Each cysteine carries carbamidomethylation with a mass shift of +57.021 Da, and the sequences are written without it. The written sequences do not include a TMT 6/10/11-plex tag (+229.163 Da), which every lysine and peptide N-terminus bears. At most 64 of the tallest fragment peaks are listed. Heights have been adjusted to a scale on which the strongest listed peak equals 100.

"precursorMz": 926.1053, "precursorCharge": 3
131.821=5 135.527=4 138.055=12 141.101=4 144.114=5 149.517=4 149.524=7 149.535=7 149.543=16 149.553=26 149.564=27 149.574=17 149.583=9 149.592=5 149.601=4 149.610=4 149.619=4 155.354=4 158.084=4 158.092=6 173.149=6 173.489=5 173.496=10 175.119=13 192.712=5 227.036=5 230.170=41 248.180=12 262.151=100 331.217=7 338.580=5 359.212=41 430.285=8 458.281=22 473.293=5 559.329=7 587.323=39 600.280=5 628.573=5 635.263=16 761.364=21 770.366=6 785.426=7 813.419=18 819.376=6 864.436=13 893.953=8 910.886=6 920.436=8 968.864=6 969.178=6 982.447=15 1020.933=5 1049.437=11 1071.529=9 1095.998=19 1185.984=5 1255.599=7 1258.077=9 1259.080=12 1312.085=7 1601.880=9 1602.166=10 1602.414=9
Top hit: EVEPEPTEDKDVEADEEDSR (prob. 0.90)
Chemical formula: C109[13C]8H184N26[15N]2O49; Error: -1.3 ppm; Share of listed intensity explained: 55%; Cleavages seen: 9 of 19; Observed mass: 2775.294 Da; Residues whose order the peaks leave open: P4-E5, P6-D9, K10-D11, V12-D15, E16-D18
Assigned peaks:
131.821=5 [unassigned] 135.527=4 [unassigned] 138.055=12 [unassigned] 141.101=4 [unassigned] 144.114=5 [unassigned] 149.517=4 [unassigned] 149.524=7 [unassigned] 149.535=7 [unassigned] 149.543=16 [unassigned] 149.553=26 [unassigned] 149.564=27 [unassigned] 149.574=17 [unassigned] 149.583=9 [unassigned] 149.592=5 [unassigned] 149.601=4 [unassigned] 149.610=4 [unassigned] 149.619=4 [unassigned] 155.354=4 [unassigned] 158.084=4 [unassigned] 158.092=6 [y1-NH3] 173.149=6 [unassigned] 173.489=5 [unassigned] 173.496=10 [unassigned] 175.119=13 [y1] 192.712=5 [unassigned] 227.036=5 [unassigned] 230.170=41 [intact tag] 248.180=12 [unassigned] 262.151=100 [y2] 331.217=7 [a1] 338.580=5 [unassigned] 359.212=41 [b1] 430.285=8 [a2] 458.281=22 [b2] 473.293=5 [internal DK] 559.329=7 [a3] 587.323=39 [b3] 600.280=5 [unassigned] 628.573=5 [unassigned] 635.263=16 [y5] 761.364=21 [y11^2] 770.366=6 [unassigned] 785.426=7 [a5] 813.419=18 [b5] 819.376=6 [unassigned] 864.436=13 [b11^2] 893.953=8 [unassigned] 910.886=6 [unassigned] 920.436=8 [parent-NH3^3] 968.864=6 [unassigned] 969.178=6 [unassigned] 982.447=15 [y15^2] 1020.933=5 [unassigned] 1049.437=11 [y9] 1071.529=9 [b15^2] 1095.998=19 [unassigned] 1185.984=5 [unassigned] 1255.599=7 [b9] 1258.077=9 [b18^2] 1259.080=12 [unassigned] 1312.085=7 [unassigned] 1601.880=9 [unassigned] 1602.166=10 [unassigned] 1602.414=9 [unassigned]

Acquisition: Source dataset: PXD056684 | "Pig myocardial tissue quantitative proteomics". Source species: Sus scrofa domesticus. Experimental condition: strain: Large White; material: myocardial tissue. Protease: trypsin. Spectra were recorded on Orbitrap Fusion using HCD fragmentation.